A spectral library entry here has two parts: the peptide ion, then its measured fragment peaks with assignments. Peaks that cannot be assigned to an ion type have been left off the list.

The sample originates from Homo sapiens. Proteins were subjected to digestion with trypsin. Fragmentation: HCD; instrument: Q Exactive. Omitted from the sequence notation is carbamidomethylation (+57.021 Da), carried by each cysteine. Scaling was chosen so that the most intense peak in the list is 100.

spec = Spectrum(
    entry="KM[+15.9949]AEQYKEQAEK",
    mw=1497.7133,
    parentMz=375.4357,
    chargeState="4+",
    m_z=np.array([104.053, 129.103, 130.087, 136.076, 147.113, 212.140, 258.146, 276.137, 283.178, 319.176, 347.179, 347.187, 358.185, 366.699, 448.233, 457.241, 458.222, 475.245, 503.745, 586.277, 604.295, 732.385]),
    int=np.array([5, 100, 26, 29, 29, 20, 16, 6, 9, 4, 6, 6, 4, 7, 7, 4, 5, 4, 6, 5, 10, 5]),
    assignment=["imm M", "y1-H2O+", "y1-NH3+", "imm Y", "y1+", "b2-CH4SO+", "y2-H2O+", "b2+", "b3-CH4SO+", "a3+", "b3+", "y3+", "y6-NH3++", "y6++", "y7++", "y4-H2O+", "y4-NH3+", "y4+", "b8-H2O++", "y5-H2O+", "y5+", "y6+"]
)
P(correct): 99%